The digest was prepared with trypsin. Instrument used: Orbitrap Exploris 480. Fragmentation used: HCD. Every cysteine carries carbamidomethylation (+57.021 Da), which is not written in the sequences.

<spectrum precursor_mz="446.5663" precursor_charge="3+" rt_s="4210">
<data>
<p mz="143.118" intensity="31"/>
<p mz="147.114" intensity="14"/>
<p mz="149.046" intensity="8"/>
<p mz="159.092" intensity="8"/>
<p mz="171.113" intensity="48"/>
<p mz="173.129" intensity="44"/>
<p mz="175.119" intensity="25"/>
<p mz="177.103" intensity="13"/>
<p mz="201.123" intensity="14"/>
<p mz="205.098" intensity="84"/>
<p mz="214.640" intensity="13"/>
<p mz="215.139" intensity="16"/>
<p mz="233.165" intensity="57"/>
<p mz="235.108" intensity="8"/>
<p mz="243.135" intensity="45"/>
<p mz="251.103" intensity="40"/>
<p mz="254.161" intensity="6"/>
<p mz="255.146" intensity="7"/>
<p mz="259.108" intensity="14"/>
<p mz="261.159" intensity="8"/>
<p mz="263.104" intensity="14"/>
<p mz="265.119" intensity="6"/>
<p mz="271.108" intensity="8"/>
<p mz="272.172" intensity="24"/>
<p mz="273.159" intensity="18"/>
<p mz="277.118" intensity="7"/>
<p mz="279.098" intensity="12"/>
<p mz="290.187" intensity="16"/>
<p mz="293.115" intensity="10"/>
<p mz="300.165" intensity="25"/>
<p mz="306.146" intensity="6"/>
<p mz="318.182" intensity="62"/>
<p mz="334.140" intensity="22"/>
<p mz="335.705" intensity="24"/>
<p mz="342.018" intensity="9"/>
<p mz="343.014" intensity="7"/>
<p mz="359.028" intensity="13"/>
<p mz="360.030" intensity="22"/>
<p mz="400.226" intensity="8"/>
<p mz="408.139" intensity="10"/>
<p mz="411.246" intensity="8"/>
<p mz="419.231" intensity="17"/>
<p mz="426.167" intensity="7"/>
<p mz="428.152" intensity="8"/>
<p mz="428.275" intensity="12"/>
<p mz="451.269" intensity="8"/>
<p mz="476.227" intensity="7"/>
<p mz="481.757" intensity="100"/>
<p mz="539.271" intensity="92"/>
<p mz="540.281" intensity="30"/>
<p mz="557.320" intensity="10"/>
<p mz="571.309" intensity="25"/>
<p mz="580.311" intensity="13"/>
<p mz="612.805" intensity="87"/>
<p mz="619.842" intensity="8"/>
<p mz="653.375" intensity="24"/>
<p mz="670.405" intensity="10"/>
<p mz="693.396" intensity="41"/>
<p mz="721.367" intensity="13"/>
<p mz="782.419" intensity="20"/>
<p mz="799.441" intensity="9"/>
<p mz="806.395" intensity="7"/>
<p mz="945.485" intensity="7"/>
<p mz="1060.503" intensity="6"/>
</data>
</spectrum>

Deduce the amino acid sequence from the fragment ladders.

In neutral form, the 3+ precursor at m/z 446.5663 has a mass of 1336.677 Da.

Take water plus a proton (19.018) as the start and read the y series from the C-terminus:
y1 175.119: +156.101 = R
y2 272.172: +97.053 = P
y3 428.275: +156.103 = R
y4 557.320: +129.045 = E
y5 670.405: +113.085 = L/I
y6 799.441: +129.036 = E
Interval from the last y ion to the full peptide (MH+): 538.24 = a stretch that the mass alone does not identify

Combined: [538.24 Da]ELERPR. These steps give only the mass of each gap. Read L as L or I.

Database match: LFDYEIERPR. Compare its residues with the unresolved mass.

LFDY accounts for the 538.24 gap (calc. 538.243).
Its calculated mass is 1336.678 Da, and the precursor gives 1336.677.

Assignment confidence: confident
Labelled peaks: {"175.12": "y1+", "214.64": "y3++", "215.14": "EI-CO internal", "233.17": "a2+", "235.11": "FD-CO internal", "243.14": "EI internal", "251.10": "DY-CO internal", "254.16": "y2-H2O+", "255.15": "y2-NH3+", "261.16": "b2+", "263.10": "FD internal", "265.12": "YE-CO internal", "272.17": "y2+", "279.10": "DY internal", "293.12": "YE internal", "335.71": "y5++", "400.23": "y6++", "408.14": "DYE internal", "411.25": "y3-NH3+", "426.17": "FDY internal", "428.28": "y3+", "481.76": "y7++", "539.27": "y8++", "557.32": "y4+", "612.81": "y9++", "653.38": "y5-NH3+", "670.41": "y5+", "782.42": "y6-NH3+", "799.44": "y6+", "945.49": "y7-NH3+", "1060.50": "y8-NH3+"}